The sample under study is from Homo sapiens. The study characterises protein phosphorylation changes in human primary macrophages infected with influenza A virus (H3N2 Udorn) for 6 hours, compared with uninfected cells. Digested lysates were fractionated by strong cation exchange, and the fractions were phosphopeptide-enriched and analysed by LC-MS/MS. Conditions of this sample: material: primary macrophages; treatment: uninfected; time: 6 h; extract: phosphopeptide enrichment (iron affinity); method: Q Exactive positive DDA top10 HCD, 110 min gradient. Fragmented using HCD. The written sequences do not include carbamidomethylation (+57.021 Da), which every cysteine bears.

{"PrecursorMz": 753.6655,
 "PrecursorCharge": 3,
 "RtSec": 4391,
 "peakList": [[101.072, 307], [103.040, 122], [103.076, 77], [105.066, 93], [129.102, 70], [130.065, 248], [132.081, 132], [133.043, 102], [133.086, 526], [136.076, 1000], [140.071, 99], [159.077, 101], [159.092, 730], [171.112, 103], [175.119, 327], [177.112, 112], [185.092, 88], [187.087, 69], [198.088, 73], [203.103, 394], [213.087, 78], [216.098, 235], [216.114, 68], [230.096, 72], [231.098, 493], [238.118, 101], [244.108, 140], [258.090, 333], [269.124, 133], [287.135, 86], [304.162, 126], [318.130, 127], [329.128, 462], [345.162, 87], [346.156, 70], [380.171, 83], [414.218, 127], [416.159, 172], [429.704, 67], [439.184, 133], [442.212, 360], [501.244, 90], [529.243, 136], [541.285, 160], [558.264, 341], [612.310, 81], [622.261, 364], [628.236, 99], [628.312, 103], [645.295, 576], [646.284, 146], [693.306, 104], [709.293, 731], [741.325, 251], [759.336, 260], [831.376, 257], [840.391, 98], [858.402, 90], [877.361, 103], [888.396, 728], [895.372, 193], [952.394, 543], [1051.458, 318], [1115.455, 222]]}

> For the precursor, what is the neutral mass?
Result 2257.975 Da; calc: (m/z − 1.00728) × 3.

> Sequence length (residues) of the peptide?
The peptide has 20 residues.

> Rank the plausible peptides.
* TESPCALVASQYGWSGNM[Oxidation]ER (99%)

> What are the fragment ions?
  101.072 Q immonium
  133.043 C(cam) immonium
  136.076 Y immonium
  159.077 int(AS)
  159.092 W immonium
  171.112 int(VA)
  175.119 y1
  185.092 int(SP)
  198.088 int(SQ-H2O)
  203.103 a2
  213.087 b2-H2O
  216.098 int(SQ)
  216.114 int(GW-CO)
  230.096 int(PC-CO)
  231.098 b2
  244.108 int(GW)
  258.090 int(PC)
  287.135 y2-NH3
  304.162 y2
  318.130 b3
  329.128 int(PCA)
  345.162 int(CAL)
  416.159 int(SPCA)
  439.184 y7-H2O 2+
  442.212 int(PCAL)
  501.244 y4-CH4SO
  558.264 y5-CH4SO
  622.261 y5
  628.236 b6-H2O
  645.295 y6-CH4SO
  709.293 y6
  741.325 b7-H2O
  759.336 b7
  831.376 y7-CH4SO
  840.391 b8-H2O
  858.402 b8
  877.361 y7-H2O
  888.396 y8-CH4SO
  895.372 y7
  952.394 y8
  1051.458 y9-CH4SO
  1115.455 y9

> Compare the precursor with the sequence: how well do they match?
+0.6 ppm, based on a calculated m/z of 753.6650.

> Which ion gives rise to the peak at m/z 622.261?
The peak at m/z 622.261 is the ion y5, which here means the last 5 residues (GNMER), charge 1+.

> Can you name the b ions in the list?
b2, b3, b7 and b8.

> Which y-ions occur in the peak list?
y1, y2, y5, y6, y7, y8 and y9.